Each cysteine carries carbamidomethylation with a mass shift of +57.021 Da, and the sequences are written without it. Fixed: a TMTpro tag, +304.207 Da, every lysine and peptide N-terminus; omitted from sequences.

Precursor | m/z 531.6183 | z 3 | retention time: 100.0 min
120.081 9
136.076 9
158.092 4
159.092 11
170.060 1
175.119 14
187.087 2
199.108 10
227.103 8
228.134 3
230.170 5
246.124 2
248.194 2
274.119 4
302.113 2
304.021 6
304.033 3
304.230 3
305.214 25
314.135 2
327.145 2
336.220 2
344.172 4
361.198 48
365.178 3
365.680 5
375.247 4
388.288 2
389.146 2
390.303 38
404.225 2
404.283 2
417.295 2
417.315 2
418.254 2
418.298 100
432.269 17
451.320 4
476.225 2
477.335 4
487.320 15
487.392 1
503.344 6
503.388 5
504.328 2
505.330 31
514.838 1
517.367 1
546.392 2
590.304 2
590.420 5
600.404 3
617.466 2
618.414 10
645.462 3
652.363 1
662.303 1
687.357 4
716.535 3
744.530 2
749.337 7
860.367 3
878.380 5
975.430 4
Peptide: LSLPESWDWR
Posterior probability: 0.99
Modified residues: only the fixed ones
Chemical formula: C68[13C]7H110N16[15N]2O20
Theoretical neutral mass: 1591.8319 Da
Taxon: Rattus norvegicus
Specificity: one end was not made by the enzyme
What each peak is:
m/z 158.092: y1-NH3+
m/z 159.092: imm W
m/z 175.119: y1+
m/z 199.108: internal PE-CO
m/z 227.103: internal PE
m/z 246.124: internal SW-CO
m/z 274.119: internal SW
m/z 302.113: internal WD
m/z 305.214: cleaved tag
m/z 314.135: internal PES
m/z 344.172: y2-NH3+
m/z 361.198: y2+
m/z 389.146: internal SWD
m/z 390.303: a1+
m/z 418.298: b1+
m/z 476.225: y3+
m/z 477.335: a2+
m/z 487.320: b2-H2O+
m/z 505.330: b2+
m/z 590.420: a3+
m/z 600.404: b3-H2O+
m/z 618.414: b3+
m/z 662.303: y4+
m/z 749.337: y5+
m/z 860.367: y6-H2O+
m/z 878.380: y6+
m/z 975.430: y7+

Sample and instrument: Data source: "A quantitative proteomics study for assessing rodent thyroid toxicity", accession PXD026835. The sample was obtained from Rattus norvegicus. Male Wistar rats were fed the direct thyroid toxicant propylthiouracil or the indirect toxicant phenytoin at two doses for 2 or 4 weeks, or 4 weeks plus 2 weeks recovery, with vehicle-diet controls, to study thyroid toxicity by multi-omics. Liver and thyroid proteomes were measured in TMTpro 16-plex mixes, each combining treatment groups, controls and a pooled reference. The runs here are the two fractions of one liver TMT mix. Sample conditions: strain: Wistar (RjHan:WI), male; material: liver; fraction: 1. Cleavage enzyme: trypsin. The fragmentation method was HCD, and the measurements were made on Q Exactive HF.